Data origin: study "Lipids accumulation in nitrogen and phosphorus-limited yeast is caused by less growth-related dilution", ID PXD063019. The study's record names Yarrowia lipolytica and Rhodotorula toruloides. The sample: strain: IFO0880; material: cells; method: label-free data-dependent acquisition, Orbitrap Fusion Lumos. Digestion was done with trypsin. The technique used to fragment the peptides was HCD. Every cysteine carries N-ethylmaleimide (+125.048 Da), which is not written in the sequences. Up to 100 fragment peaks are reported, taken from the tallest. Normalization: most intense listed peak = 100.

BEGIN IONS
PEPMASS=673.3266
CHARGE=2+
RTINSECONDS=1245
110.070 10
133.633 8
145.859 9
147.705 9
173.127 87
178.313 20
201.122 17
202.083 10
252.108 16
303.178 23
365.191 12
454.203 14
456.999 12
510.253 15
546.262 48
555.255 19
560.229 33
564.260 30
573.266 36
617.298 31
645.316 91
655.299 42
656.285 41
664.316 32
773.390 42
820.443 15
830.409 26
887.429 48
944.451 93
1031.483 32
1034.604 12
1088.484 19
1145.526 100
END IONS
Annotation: 173.127 -> a2, 201.122 -> b2, 202.083 -> int GGS, 303.178 -> y2, 546.262 -> y5, 555.255 -> b8-H2O, 564.260 -> y14-H2O^2, 573.266 -> b8, 617.298 -> y6, 664.316 -> precursor-H2O^2, 773.390 -> y8, 830.409 -> y9, 887.429 -> y10, 944.451 -> y11, 1031.483 -> y12, 1145.526 -> y14
Putative peptide: SLGGSGGGVGAGGEQR [secure]
Formula: C52H88N20O22
Precursor mass error: +0.3 ppm
Precursor neutral mass: 1344.639 Da